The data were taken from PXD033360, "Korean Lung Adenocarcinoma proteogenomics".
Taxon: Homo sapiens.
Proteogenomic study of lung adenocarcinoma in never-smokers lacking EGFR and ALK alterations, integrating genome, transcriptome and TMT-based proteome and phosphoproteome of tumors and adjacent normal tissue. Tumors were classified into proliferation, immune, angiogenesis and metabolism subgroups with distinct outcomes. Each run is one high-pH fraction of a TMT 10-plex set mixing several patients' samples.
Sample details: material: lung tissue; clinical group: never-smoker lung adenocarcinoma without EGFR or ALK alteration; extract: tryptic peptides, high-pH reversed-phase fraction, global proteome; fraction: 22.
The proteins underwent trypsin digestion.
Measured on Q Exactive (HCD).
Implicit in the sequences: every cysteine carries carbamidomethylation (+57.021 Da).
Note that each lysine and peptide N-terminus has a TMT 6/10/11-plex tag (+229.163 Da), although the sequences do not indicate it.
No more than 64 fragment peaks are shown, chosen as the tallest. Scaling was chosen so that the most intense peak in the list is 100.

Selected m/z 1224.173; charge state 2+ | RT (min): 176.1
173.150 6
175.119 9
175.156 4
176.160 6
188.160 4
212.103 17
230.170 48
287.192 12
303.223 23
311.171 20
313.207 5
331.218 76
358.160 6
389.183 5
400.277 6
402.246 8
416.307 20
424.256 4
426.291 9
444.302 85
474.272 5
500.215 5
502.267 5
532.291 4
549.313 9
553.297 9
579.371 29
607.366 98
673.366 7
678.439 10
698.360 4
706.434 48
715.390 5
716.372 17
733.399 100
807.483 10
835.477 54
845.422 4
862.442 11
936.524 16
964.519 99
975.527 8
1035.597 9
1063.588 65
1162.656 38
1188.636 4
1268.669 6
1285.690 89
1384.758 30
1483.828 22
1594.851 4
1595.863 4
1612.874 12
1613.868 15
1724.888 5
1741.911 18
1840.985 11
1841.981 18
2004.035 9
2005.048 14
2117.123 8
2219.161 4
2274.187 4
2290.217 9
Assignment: TLYVEEVVPNVIEPSFGLGR [99%]
Calculated monoisotopic mass: 2446.3311 Da | Species: Homo sapiens | Observed mass: 2446.331 Da | Order not shown by the fragments: N10-V11, P14-S15, G17-G19
Assigned peaks:
175.119: y1
212.103: int PN
230.170: whole tag
303.223: a1
311.171: int VPN
331.218: b1
358.160: int VEE
389.183: int PSFG
402.246: y4
416.307: a2
424.256: int PNVI
426.291: b2-H2O
444.302: b2
502.267: int PSFGL
532.291: y5-NH3
549.313: y5
553.297: int PNVIE
579.371: a3
607.366: b3
678.439: a4
706.434: b4
715.390: y7-H2O
716.372: y7-NH3
733.399: y7
807.483: a5
835.477: b5
845.422: y8-NH3
862.442: y8
936.524: a6
964.519: b6
975.527: y9
1035.597: a7
1063.588: b7
1162.656: b8
1188.636: y11
1268.669: y12-NH3
1285.690: y12
1384.758: y13
1483.828: y14
1594.851: y15-H2O
1595.863: y15-H2O 13C
1612.874: y15
1613.868: y15 13C
1724.888: y16-NH3
1741.911: y16
1840.985: y17
1841.981: y17 13C
2004.035: y18
2005.048: y18 13C
2117.123: y19